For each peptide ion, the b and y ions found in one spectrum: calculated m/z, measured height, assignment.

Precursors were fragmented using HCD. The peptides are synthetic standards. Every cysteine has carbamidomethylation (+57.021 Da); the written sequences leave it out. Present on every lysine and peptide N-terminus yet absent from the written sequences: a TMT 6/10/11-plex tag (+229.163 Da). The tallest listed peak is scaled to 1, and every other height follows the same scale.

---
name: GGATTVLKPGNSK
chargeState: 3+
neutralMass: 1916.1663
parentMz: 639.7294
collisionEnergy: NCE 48
m_z: [287.192, 344.213, 376.276, 415.250, 463.308, 516.298, 577.351, 593.882, 617.346, 634.372, 716.414, 731.425, 829.498]
I: [0.200, 0.200, 0.270, 0.330, 0.190, 0.430, 0.110, 0.100, 0.760, 0.230, 0.520, 1.000, 0.310]
label: ["b1", "b2", "y1", "b3", "y2", "b4", "y3", "b8^2", "b5", "y4", "b6", "y5", "b7"]

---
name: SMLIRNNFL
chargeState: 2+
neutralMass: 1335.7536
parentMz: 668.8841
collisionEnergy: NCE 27
m_z: [132.102, 279.170, 317.202, 415.760, 448.243, 472.781, 529.803, 561.327, 603.337, 663.357, 674.411, 776.441, 889.525, 1020.566]
I: [0.040, 0.110, 0.210, 0.190, 0.170, 0.120, 0.310, 0.180, 1.000, 0.120, 0.390, 0.130, 0.070, 0.110]
label: ["y1", "y2", "b1", "b5^2", "b2", "b6^2", "b7^2", "b3", "b8^2", "y5", "b4", "y6", "y7", "y8"]

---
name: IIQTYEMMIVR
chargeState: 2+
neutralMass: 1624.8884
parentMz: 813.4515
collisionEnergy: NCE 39
m_z: [175.119, 274.187, 343.254, 387.271, 456.338, 518.312, 584.397, 649.352, 685.445, 778.395, 848.508, 941.458, 977.551, 1042.506, 1108.591, 1170.565, 1239.631, 1283.649, 1352.716, 1451.784]
I: [0.660, 0.120, 1.000, 0.080, 0.420, 0.070, 0.290, 0.290, 0.230, 0.060, 0.100, 0.100, 0.370, 0.180, 0.250, 0.210, 0.140, 0.360, 0.040, 0.030]
label: ["y1", "y2", "b1", "y3", "b2", "y4", "b3", "y5", "b4", "y6", "b5", "y7", "b6", "y8", "b7", "y9", "b8", "y10", "b9", "b10"]

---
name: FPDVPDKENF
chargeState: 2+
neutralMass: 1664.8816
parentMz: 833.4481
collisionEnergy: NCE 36
m_z: [377.239, 474.291, 489.758, 589.318, 629.366, 645.332, 688.387, 693.887, 750.909, 766.430, 785.440, 881.457, 900.466, 978.509, 1077.578, 1192.605, 1289.657]
I: [0.750, 0.030, 0.020, 1.000, 0.040, 0.020, 0.280, 0.070, 0.090, 0.590, 0.020, 0.130, 0.220, 0.900, 0.430, 0.060, 0.740]
label: ["b1", "b2", "y6^2", "b3", "b7^2", "y9^2", "b4", "b8^2", "b9^2", "y4", "b5", "y5", "b6", "y6", "y7", "y8", "y9"]

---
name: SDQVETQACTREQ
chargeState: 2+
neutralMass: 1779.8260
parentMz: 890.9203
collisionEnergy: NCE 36
m_z: [147.076, 276.119, 317.202, 432.229, 533.268, 560.288, 659.356, 693.298, 753.364, 764.336, 788.399, 817.886, 889.446, 892.394, 993.442, 1017.505, 1088.542, 1122.484, 1221.553, 1248.573, 1349.611, 1464.638]
I: [0.050, 0.030, 0.190, 1.000, 0.080, 0.360, 0.230, 0.060, 0.140, 0.100, 0.310, 0.120, 0.100, 0.060, 0.190, 0.110, 0.100, 0.130, 0.100, 0.040, 0.200, 0.050]
label: ["y1", "y2", "b1", "b2", "y4", "b3", "b4", "y5", "b11^2", "y6", "b5", "b12^2", "b6", "y7", "y8", "b7", "b8", "y9", "y10", "b9", "y11", "y12"]

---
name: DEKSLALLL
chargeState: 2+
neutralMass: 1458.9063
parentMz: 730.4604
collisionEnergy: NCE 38
m_z: [245.186, 345.197, 459.768, 474.240, 516.310, 551.829, 608.371, 664.913, 918.530, 1031.614, 1102.651, 1215.735]
I: [0.050, 0.060, 0.100, 0.030, 0.350, 1.000, 0.670, 0.180, 0.010, 0.020, 0.030, 0.010]
label: ["y2", "b1", "b4^2", "b2", "b5^2", "b6^2", "b7^2", "b8^2", "b4", "b5", "b6", "b7"]